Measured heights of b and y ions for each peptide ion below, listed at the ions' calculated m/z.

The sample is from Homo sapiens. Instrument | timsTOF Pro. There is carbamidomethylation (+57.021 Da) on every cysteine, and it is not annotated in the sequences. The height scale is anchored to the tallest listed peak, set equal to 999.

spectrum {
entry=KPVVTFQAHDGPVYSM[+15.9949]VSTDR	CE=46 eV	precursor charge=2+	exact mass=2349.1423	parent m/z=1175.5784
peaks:
577.294 : 509 <y5>;
672.408 : 264 <b6>;
724.329 : 999 <y6>;
1123.589 : 207 <b10>;
1227.567 : 189 <y11>;
1539.795 : 189 <b14>
}

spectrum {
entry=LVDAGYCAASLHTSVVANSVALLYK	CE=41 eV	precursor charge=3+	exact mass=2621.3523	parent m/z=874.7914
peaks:
328.187 : 772 <b3>;
423.260 : 361 <y3>;
456.245 : 252 <b5>;
536.344 : 554 <y4>;
539.319 : 252 <y10^2>;
607.381 : 285 <y5>;
619.309 : 487 <b6>;
773.372 : 999 <b15^2>;
922.517 : 327 <y18^2>;
978.562 : 235 <y9>;
1002.533 : 227 <y19^2>;
1077.630 : 453 <y10>;
1084.064 : 646 <y20^2>;
1100.557 : 512 <b22^2>;
1112.575 : 856 <y21^2>;
1148.094 : 420 <y22^2>;
1205.607 : 487 <y23^2>;
1263.731 : 386 <y12>;
1501.837 : 378 <y14>
}

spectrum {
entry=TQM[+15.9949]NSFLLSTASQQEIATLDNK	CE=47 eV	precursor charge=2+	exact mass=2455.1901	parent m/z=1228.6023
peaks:
261.156 : 599 <y2>;
376.183 : 895 <y3>;
377.149 : 551 <b3>;
489.267 : 999 <y4>;
491.192 : 639 <b4>;
578.224 : 512 <b5>;
590.314 : 695 <y5>;
661.352 : 983 <y6>;
725.292 : 567 <b6>;
774.436 : 751 <y7>;
838.376 : 480 <b7>;
903.478 : 471 <y8>;
951.460 : 895 <b8>;
1031.537 : 88 <y9>;
1038.492 : 400 <b9>;
1139.540 : 208 <b10>;
1159.595 : 639 <y10>;
1210.577 : 184 <b11>;
1246.627 : 80 <y11>;
1317.664 : 360 <y12>;
1418.712 : 96 <y13>;
1618.828 : 192 <y15>
}

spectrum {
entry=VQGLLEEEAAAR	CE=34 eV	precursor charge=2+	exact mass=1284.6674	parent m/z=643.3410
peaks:
228.134 : 503 <b2>;
285.156 : 194 <b3>;
317.193 : 93 <y3>;
388.230 : 216 <y4>;
398.240 : 410 <b4>;
517.273 : 704 <y5>;
646.315 : 489 <y6>;
775.358 : 668 <y7>;
888.442 : 999 <y8>;
1058.548 : 402 <y10>;
1186.606 : 503 <y11>
}

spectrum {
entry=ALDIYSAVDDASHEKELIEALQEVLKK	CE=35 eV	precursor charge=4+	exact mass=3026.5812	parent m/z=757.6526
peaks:
275.208 : 889 <y2>;
300.155 : 889 <b3>;
388.292 : 755 <y3>;
413.239 : 646 <b4>;
487.360 : 926 <y4>;
529.316 : 767 <y9^2>;
576.303 : 524 <b5>;
585.858 : 950 <y10^2>;
616.403 : 378 <y5>;
663.335 : 366 <b6>;
734.372 : 743 <b7>;
744.461 : 597 <y6>;
770.969 : 634 <y13^2>;
835.490 : 329 <y14^2>;
857.545 : 475 <y7>;
904.020 : 670 <y15^2>;
928.583 : 512 <y8>;
948.467 : 268 <b9>;
983.054 : 536 <y17^2>;
1040.568 : 840 <y18^2>;
1057.625 : 512 <y9>;
1098.081 : 719 <y19^2>;
1147.616 : 695 <y20^2>;
1183.134 : 999 <y21^2>;
1226.650 : 755 <y22^2>;
1308.182 : 524 <y23^2>
}

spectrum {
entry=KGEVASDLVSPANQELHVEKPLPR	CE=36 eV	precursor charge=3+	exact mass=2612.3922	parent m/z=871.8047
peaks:
272.172 : 223 <y2>;
482.309 : 285 <y4>;
485.272 : 89 <b5>;
572.304 : 410 <b6>;
610.404 : 330 <y5>;
739.446 : 268 <y6>;
857.965 : 437 <y15^2>;
888.450 : 232 <b17^2>;
899.483 : 294 <b9>;
907.500 : 999 <y16^2>;
937.984 : 678 <b18^2>;
964.042 : 455 <y17^2>;
1065.071 : 196 <y19^2>;
1243.156 : 571 <y23^2>
}

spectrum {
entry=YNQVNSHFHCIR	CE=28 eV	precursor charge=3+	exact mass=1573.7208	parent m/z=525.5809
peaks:
288.203 : 363 <y2>;
406.172 : 260 <b3>;
435.214 : 568 <y6^2>;
448.234 : 773 <y3>;
478.730 : 349 <y7^2>;
505.241 : 876 <b4>;
535.751 : 493 <y8^2>;
585.285 : 999 <y9^2>;
585.293 : 746 <y4>;
649.315 : 267 <y10^2>;
706.336 : 841 <y11^2>;
732.361 : 349 <y5>;
869.420 : 164 <y6>;
956.452 : 157 <y7>;
1070.495 : 240 <y8>
}

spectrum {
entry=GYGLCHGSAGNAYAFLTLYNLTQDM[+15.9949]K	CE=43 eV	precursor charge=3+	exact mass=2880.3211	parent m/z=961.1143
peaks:
278.114 : 514 <b3>;
294.148 : 397 <y2>;
391.198 : 529 <b4>;
409.175 : 455 <y3>;
537.234 : 375 <y4>;
537.725 : 272 <b11^2>;
551.228 : 455 <b5>;
573.243 : 823 <b12^2>;
621.805 : 478 <y10^2>;
638.281 : 999 <y5>;
654.775 : 397 <b13^2>;
688.287 : 73 <b6>;
690.294 : 668 <b14^2>;
745.309 : 470 <b7>;
751.365 : 382 <y6>;
763.828 : 382 <b15^2>;
820.370 : 588 <b16^2>;
832.341 : 95 <b8>;
865.408 : 588 <y7>;
870.894 : 154 <b17^2>;
903.378 : 485 <b9>;
960.399 : 309 <b10>;
961.472 : 81 <y16^2>;
1008.967 : 367 <b19^2>;
1028.472 : 470 <y8>;
1074.442 : 88 <b11>;
1122.531 : 316 <b21^2>;
1141.556 : 345 <y9>;
1145.479 : 220 <b12>;
1166.057 : 81 <y21^2>;
1242.604 : 323 <y10>;
1355.688 : 345 <y11>;
1379.580 : 176 <b14>
}

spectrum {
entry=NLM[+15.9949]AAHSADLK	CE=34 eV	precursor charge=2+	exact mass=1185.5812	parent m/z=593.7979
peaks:
260.197 : 932 <y2>;
375.170 : 648 <b3>;
375.224 : 945 <y3>;
446.207 : 823 <b4>;
517.244 : 810 <b5>;
533.293 : 661 <y5>;
670.352 : 338 <y6>;
741.335 : 513 <b7>;
741.389 : 999 <y7>;
812.372 : 135 <b8>;
812.426 : 635 <y8>;
927.399 : 661 <b9>;
959.461 : 526 <y9>;
1040.483 : 513 <b10>
}

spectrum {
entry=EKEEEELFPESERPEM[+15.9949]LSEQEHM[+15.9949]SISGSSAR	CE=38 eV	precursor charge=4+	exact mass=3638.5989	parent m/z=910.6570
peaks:
258.145 : 777 <b2>;
339.182 : 579 <y7^2>;
387.187 : 715 <b3>;
645.273 : 284 <b5>;
677.358 : 148 <y7>;
764.390 : 962 <y8>;
774.315 : 481 <b6>;
816.873 : 579 <b13^2>;
887.399 : 542 <b7>;
911.425 : 999 <y9>;
1034.468 : 370 <b8>;
1048.484 : 247 <y10>
}

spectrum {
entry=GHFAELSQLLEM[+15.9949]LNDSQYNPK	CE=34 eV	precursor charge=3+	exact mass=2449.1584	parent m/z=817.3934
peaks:
244.166 : 999 <y2>;
358.208 : 958 <y3>;
413.193 : 493 <b4>;
521.272 : 944 <y4>;
542.236 : 671 <b5>;
548.793 : 985 <b10^2>;
649.330 : 739 <y5>;
655.320 : 643 <b6>;
677.801 : 712 <y11^2>;
686.832 : 766 <b12^2>;
736.362 : 630 <y6>;
742.352 : 657 <b7>;
790.885 : 848 <y13^2>;
870.410 : 178 <b8>;
965.432 : 178 <y8>;
965.454 : 137 <b17^2>;
983.495 : 766 <b9>;
1078.516 : 657 <y9>;
1104.007 : 780 <b19^2>;
1354.594 : 424 <y11>;
1372.657 : 301 <b12>
}

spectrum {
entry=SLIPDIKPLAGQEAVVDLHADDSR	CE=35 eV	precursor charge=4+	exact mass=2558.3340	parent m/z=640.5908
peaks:
201.123 : 189 <b2>;
262.151 : 787 <y2>;
314.207 : 575 <b3>;
350.654 : 507 <y6^2>;
377.178 : 515 <y3>;
407.196 : 810 <y7^2>;
411.260 : 605 <b4>;
432.763 : 507 <b8^2>;
464.710 : 749 <y8^2>;
492.205 : 340 <y4>;
514.244 : 711 <y9^2>;
526.287 : 409 <b5>;
553.334 : 424 <b11^2>;
563.242 : 999 <y5>;
563.778 : 568 <y10^2>;
599.297 : 530 <y11^2>;
617.364 : 583 <b12^2>;
663.818 : 522 <y12^2>;
700.301 : 991 <y6>;
717.404 : 310 <b14^2>;
727.847 : 484 <y13^2>;
791.876 : 674 <y15^2>;
813.385 : 333 <y7>;
848.418 : 409 <y16^2>;
896.945 : 583 <y17^2>;
928.412 : 462 <y8>;
960.992 : 500 <y18^2>;
1027.480 : 318 <y9>;
1126.549 : 379 <y10>;
1149.602 : 182 <b22^2>;
1197.586 : 159 <y11>;
1582.746 : 182 <y15>
}

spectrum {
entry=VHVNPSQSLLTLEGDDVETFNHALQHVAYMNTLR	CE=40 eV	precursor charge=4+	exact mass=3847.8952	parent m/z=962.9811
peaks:
237.135 : 456 <b2>;
336.203 : 378 <b3>;
425.214 : 535 <b8^2>;
450.246 : 393 <b4>;
481.756 : 598 <b9^2>;
503.294 : 275 <y4>;
538.298 : 566 <b10^2>;
588.822 : 551 <b11^2>;
634.331 : 307 <b6>;
634.334 : 79 <y5>;
645.364 : 999 <b12^2>;
709.886 : 283 <b13^2>;
762.389 : 299 <b7>;
777.404 : 315 <y13^2>;
797.397 : 268 <y6>;
834.425 : 79 <y14^2>;
849.421 : 165 <b8>;
853.423 : 480 <b16^2>;
868.435 : 338 <y7>;
958.483 : 582 <y16^2>;
962.505 : 165 <b9>;
967.479 : 354 <b18^2>;
967.503 : 260 <y8>;
1023.005 : 448 <y17^2>;
1072.539 : 771 <y18^2>;
1075.589 : 409 <b10>;
1104.562 : 94 <y9>;
1130.052 : 212 <y19^2>;
1176.637 : 338 <b11>;
1187.566 : 456 <y20^2>;
1216.077 : 283 <y21^2>;
1217.088 : 440 <b22^2>;
1280.598 : 346 <y22^2>;
1289.721 : 393 <b12>;
1309.148 : 519 <b24^2>;
1337.140 : 378 <y23^2>;
1373.178 : 322 <b25^2>;
1387.664 : 322 <y24^2>
}

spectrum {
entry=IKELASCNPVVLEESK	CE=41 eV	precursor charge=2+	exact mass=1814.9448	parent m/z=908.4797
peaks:
234.145 : 632 <y2>;
363.187 : 649 <y3>;
371.229 : 999 <b3>;
484.313 : 179 <b4>;
492.230 : 529 <y4>;
555.350 : 709 <b5>;
605.314 : 615 <y5>;
642.382 : 427 <b6>;
704.383 : 427 <y6>;
802.413 : 282 <b7>;
803.451 : 393 <y7>;
900.504 : 94 <y8>;
916.456 : 555 <b8>;
1013.508 : 359 <b9>;
1014.547 : 307 <y9>;
1112.577 : 470 <b10>;
1174.577 : 359 <y10>;
1211.645 : 435 <b11>;
1261.609 : 307 <y11>;
1332.646 : 102 <y12>;
1445.730 : 487 <y13>;
1453.772 : 461 <b13>
}